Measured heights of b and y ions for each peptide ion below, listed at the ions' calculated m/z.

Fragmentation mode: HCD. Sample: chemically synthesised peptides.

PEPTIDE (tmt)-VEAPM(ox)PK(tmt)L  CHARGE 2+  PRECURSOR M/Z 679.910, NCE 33
329.239	57	b(1)
415.754	5	y(5)++
458.281	85	b(2)
529.318	100	b(3)
586.413	70	y(3)
614.362	30	b(7)++
626.371	7	b(4)
773.406	15	b(5)
830.501	43	y(5)
901.538	21	y(6)
1030.580	18	y(7)

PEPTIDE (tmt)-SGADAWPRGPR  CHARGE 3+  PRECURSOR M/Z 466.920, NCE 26
175.119	2	y(1)
291.677	3	y(5)++
329.193	1	y(3)
420.235	100	y(7)++
445.261	1	b(3)
535.783	1	b(8)++
560.288	46	b(4)
582.347	2	y(5)
612.820	2	b(10)++
631.325	10	b(5)
817.404	2	b(6)

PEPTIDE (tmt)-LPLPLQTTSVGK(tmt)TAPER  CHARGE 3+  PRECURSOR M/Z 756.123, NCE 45
175.119	37	y(1)
304.162	2	y(2)
343.254	100	b(1)
401.214	18	y(3)
440.307	26	b(2)
472.251	15	y(4)
494.293	4	y(7)++
543.827	2	y(8)++
553.391	89	b(3)
573.299	9	y(5)
637.867	4	y(10)++
688.391	5	y(11)++
752.420	7	y(12)++
763.528	14	b(5)
808.962	5	y(13)++
857.488	17	y(14)++
891.586	3	b(6)
914.031	2	y(15)++
930.557	4	y(6)
987.578	18	y(7)
1086.647	8	y(8)
1173.679	15	y(9)
1274.727	12	y(10)
1375.774	14	y(11)
1503.833	7	y(12)
1616.917	3	y(13)
1713.970	7	y(14)

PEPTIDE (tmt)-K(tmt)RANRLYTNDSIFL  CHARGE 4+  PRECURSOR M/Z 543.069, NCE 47
132.102	51	y(1)
279.170	36	y(2)
294.218	8	b(1)++
362.242	9	b(5)+++
399.936	3	b(6)+++
407.787	2	b(3)++
454.291	2	b(7)+++
464.808	11	b(4)++
487.973	6	b(8)+++
525.988	28	b(9)+++
542.859	7	b(5)++
564.330	100	b(10)+++
587.428	7	b(1)
593.341	6	b(11)+++
788.478	12	b(9)++
845.991	22	b(10)++

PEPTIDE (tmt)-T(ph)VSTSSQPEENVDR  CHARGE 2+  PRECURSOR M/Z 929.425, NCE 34
175.119	100	y(1)
290.146	6	y(2)
389.214	5	y(3)
411.184	66	b(1)
503.257	37	y(4)
510.253	8	b(2)
632.300	30	y(5)
858.395	88	y(7)
986.454	13	y(8)
1000.455	12	b(7)
1073.486	15	y(9)
1160.518	21	y(10)
1261.566	23	y(11)
1348.598	58	y(12)
1447.666	48	y(13)
1568.704	5	b(12)
1683.731	4	b(13)

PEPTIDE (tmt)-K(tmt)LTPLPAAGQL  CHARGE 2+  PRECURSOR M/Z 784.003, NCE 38
132.102	2	y(1)
260.160	5	y(2)
317.182	3	y(3)
388.219	2	y(4)
506.352	100	b(5)++
554.878	11	b(6)++
556.309	19	y(6)
587.428	16	b(1)
590.397	54	b(7)++
625.915	21	b(8)++
654.426	12	b(9)++
700.512	10	b(2)
718.456	5	b(10)++
801.560	19	b(3)
898.613	1	b(4)
1011.697	24	b(5)
1179.786	5	b(7)
1250.824	3	b(8)
1307.845	2	b(9)

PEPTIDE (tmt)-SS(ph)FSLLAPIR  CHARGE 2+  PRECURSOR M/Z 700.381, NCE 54
175.119	100	y(1)
288.203	7	y(2)
317.202	38	b(1)
385.256	29	y(3)
456.293	15	y(4)
484.201	3	b(2)
569.377	6	y(5)
682.461	3	y(6)
769.493	4	y(7)
916.561	2	y(8)

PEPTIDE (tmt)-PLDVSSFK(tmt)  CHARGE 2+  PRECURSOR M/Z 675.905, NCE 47
327.223	6	b(1)
376.276	35	y(1)
440.307	19	b(2)
523.344	16	y(2)
555.334	100	b(3)
610.376	12	y(3)
654.402	10	b(4)
697.408	17	y(4)
741.434	8	b(5)
796.477	10	y(5)
828.466	4	b(6)
911.504	4	y(6)

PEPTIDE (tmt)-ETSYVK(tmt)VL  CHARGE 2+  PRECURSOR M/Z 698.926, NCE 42
132.102	7	y(1)
231.170	27	y(2)
359.213	83	b(1)
460.260	37	b(2)
547.292	68	b(3)
583.845	61	b(6)++
588.428	52	y(3)
633.379	13	b(7)++
687.497	24	y(4)
710.356	100	b(4)
809.424	74	b(5)
850.560	13	y(5)
937.592	9	y(6)
1038.640	18	y(7)

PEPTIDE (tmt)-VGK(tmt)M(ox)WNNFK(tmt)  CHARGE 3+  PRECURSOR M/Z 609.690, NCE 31
329.239	92	b(1)
372.263	42	b(3)++
376.276	100	y(1)
386.260	17	b(2)
445.780	42	b(4)++
523.344	58	y(2)
538.820	33	b(5)++
595.841	67	b(6)++
637.387	75	y(3)
652.863	50	b(7)++
721.405	8	y(7)++
726.397	25	b(8)++
743.518	8	b(3)
749.916	92	y(8)++
751.430	92	y(4)
937.509	50	y(5)
1084.545	8	y(6)